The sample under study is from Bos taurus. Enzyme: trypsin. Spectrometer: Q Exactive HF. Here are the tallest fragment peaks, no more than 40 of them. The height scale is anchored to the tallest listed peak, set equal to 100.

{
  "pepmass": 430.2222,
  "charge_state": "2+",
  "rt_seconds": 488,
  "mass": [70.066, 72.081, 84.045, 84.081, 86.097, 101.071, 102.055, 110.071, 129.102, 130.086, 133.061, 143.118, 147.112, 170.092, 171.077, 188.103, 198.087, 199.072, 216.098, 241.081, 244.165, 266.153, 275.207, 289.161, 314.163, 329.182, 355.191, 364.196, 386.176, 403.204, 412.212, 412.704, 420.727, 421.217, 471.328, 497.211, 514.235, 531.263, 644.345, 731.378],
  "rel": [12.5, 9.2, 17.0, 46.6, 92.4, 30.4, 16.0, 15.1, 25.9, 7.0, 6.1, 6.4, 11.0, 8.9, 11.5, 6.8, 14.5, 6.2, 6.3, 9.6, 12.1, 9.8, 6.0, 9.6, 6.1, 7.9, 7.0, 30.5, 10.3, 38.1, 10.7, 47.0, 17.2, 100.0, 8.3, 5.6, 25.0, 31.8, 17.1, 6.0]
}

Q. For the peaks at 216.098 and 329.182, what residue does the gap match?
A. The match is leucine or isoleucine (L/I): gap 113.084, residue mass 113.084.

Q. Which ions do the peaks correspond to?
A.
- y1, 133.061
- y2, 289.161
- y3, 403.204
- y4, 531.263
- y5, 644.345
- y6, 731.378
- b2, 216.098
- b3, 329.182
- b6 2+, 364.196
- y3-NH3, 386.176
- y4-NH3, 514.235
- y5-NH3 2+, 314.163
- b2-H2O, 198.087
- b2-NH3, 199.072
- b6-H2O 2+, 355.191
- a1, 101.071
- a2, 188.103
- parent-H2O 2+, 421.217
- immonium Q-NH3, 84.045
- immonium L/I, 86.097

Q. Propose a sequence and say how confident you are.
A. QSLQNRN
Confidence: confident, 99%
Alternative assignments: nothing close

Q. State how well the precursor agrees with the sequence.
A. Theory gives m/z 430.2227; the error is then -1.1 ppm.

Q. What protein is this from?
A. gamma-butyrobetaine dioxygenase (BBOX1, F1N4U6), residues 381 to 387.